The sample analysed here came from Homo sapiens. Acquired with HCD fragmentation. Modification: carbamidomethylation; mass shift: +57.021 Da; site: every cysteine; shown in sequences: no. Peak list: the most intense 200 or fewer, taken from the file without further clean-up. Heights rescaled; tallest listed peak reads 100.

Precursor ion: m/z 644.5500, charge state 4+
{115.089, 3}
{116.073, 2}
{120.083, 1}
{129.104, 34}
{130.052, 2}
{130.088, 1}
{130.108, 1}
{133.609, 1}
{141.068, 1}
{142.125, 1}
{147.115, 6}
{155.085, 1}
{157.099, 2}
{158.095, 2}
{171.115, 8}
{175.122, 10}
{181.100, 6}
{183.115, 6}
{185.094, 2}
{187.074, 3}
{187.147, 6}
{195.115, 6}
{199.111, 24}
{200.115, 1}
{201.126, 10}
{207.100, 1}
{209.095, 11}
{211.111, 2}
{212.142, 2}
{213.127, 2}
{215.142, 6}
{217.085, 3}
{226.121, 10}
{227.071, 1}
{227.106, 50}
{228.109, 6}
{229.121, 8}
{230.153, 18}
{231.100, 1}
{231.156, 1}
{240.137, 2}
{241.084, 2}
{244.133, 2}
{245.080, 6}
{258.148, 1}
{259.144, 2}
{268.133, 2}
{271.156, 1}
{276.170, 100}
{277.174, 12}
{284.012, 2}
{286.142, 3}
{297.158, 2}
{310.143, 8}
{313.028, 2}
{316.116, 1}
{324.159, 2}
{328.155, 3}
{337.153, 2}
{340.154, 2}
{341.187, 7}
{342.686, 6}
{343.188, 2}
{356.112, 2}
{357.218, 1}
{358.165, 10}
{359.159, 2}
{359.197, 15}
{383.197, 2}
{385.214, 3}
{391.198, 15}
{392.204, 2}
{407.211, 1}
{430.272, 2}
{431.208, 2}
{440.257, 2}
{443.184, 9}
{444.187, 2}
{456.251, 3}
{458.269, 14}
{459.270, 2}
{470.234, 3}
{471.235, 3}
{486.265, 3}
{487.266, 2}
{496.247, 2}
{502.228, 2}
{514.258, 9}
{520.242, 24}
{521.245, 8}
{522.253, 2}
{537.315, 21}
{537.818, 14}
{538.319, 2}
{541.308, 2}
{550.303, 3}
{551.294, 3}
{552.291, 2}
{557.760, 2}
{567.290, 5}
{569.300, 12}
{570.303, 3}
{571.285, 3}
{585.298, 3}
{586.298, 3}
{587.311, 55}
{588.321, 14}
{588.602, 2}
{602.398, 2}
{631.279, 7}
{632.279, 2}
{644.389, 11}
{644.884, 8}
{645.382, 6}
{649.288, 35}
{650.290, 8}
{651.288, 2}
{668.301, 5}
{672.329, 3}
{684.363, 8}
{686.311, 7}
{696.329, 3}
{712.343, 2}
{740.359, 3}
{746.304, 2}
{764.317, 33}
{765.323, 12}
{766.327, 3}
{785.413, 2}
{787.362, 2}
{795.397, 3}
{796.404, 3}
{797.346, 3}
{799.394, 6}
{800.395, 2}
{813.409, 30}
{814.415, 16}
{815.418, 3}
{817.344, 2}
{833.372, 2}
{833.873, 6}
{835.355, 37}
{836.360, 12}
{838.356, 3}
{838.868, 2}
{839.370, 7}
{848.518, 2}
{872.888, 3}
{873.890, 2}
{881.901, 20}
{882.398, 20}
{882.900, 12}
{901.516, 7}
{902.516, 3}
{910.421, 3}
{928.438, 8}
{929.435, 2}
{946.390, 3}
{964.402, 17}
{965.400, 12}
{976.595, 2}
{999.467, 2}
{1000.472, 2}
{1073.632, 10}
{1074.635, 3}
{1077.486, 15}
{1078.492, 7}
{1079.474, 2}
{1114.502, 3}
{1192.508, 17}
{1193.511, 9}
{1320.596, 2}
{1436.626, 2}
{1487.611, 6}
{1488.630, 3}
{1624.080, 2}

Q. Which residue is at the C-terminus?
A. R = arginine.

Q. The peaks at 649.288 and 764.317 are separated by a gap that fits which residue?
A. The two peaks differ by 115.029; this matches aspartate (D), residue mass 115.027.

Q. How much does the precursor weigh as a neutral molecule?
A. Mass (neutral) 2574.171 Da, computed as (m/z − 1.00728) × 4.

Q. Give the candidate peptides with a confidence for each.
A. TKEVEPEPTEDKDLEADEEDTR, 0.99

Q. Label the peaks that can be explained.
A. 158.095 = y1-17, 171.115 = internal-PT-28, 175.122 = y1, 181.100 = internal-PT-18, 187.074 = internal-AD, 199.111 = internal-PT, 200.115 = internal-PT iso1, 201.126 = internal-EV-28, 209.095 = internal-EP-18, 211.111 = internal-EV-18, 212.142 = b2-18, 213.127 = b2-17, 217.085 = internal-DT, 227.071 = internal-ED-18, 227.106 = internal-EP, 228.109 = internal-EP iso1, 229.121 = internal-EV, 230.153 = b2, 231.100 = internal-TE, 231.156 = b2 iso1, 240.137 = internal-KE-18, 244.133 = internal-DK, 245.080 = internal-ED, 258.148 = internal-KE, 259.144 = y2-17, 276.170 = y2, 277.174 = y2 iso1, 310.143 = internal-EPT-18, 316.116 = internal-EAD, 324.159 = internal-PEP, 328.155 = internal-EPT, 340.154 = internal-EVE-18, 341.187 = b3-18, 342.686 = b6^2+, 343.188 = b6^2+ iso1, 357.218 = internal-KEV, 358.165 = internal-EVE, 359.159 = internal-DKD, 359.197 = b3, 391.198 = y3, 392.204 = y3 iso1, 407.211 = b7^2+, 430.272 = a4, 440.257 = b4-18, 443.184 = internal-PTED, 444.187 = internal-PTED iso1, 458.269 = b4, 459.270 = b4 iso1, 486.265 = internal-KEVE, 487.266 = internal-KEVE iso1, 502.228 = y4-18, 520.242 = y4, 521.245 = y4 iso1, 522.253 = y4 iso2, 569.300 = b5-18, 570.303 = b5-18 iso1, 587.311 = b5, 631.279 = y16^3+, 649.288 = y5, 650.290 = y5 iso1, 651.288 = y5 iso2, 684.363 = b6, 686.311 = internal-PTEDKD, 746.304 = y6-18, 764.317 = y6, 765.323 = y6 iso1, 766.327 = y6 iso2, 785.413 = a7, 795.397 = b7-18, 813.409 = b7, 814.415 = b7 iso1, 815.418 = b7 iso2, 817.344 = y7-18, 833.372 = y14^2+, 835.355 = y7, 836.360 = y7 iso1, 872.888 = y15-18^2+, 881.901 = y15^2+, 882.398 = y15^2+ iso1, 882.900 = y15^2+ iso2, 946.390 = y8-18, 964.402 = y8, 965.400 = y8 iso1, 1077.486 = y9, 1078.492 = y9 iso1, 1192.508 = y10, 1193.511 = y10 iso1, 1320.596 = y11

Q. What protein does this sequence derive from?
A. Eukaryotic translation initiation factor 2 subunit 2 (EIF2S2, P20042), residues 41 to 62.

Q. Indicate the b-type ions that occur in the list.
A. b2, b3, b4, b5, b6 and b7.